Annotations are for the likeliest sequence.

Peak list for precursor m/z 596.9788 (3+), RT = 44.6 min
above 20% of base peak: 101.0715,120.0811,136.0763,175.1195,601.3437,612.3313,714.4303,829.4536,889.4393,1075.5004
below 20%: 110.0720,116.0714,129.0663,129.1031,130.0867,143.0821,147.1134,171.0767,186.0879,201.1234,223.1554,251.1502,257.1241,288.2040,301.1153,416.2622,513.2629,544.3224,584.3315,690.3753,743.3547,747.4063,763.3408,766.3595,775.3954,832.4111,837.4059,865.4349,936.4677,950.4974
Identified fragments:
* 175.1195 = y1 +R
* 288.2040 = y2 +I
* 416.2622 = y3 +Q
* 544.3224 = y4 +Q
* 601.3437 = y5 +G
* 714.4303 = y6 +I
* 829.4536 = y7 +D
* 513.2629 = b4
* 612.3313 = b5 +V
* 775.3954 = b6 +Y
* 832.4111 = b7 +G
* 889.4393 = b8 +G
* 1075.5004 = b10 +AD
* 584.3315 = a5
* 129.0663 = int. GA
* 186.0879 = int. GQ
* 257.1241 = int. QQ
* 301.1153 = int. GGAD
* 101.0715 = imm(Q)
* 136.0763 = imm(Y)
Possible identities:
1. RPC(+57.02)VVYGGADIGQQIR | firm
Modifications: carbamidomethylation on C3 | Bond coverage: 12 of 15 | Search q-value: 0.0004

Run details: Source organism: Homo sapiens. The sample: material: brain tumor tissue; clinical group: meningioma. Digested with trypsin. Peptides were fragmented with HCD and the spectra were recorded on Q Exactive.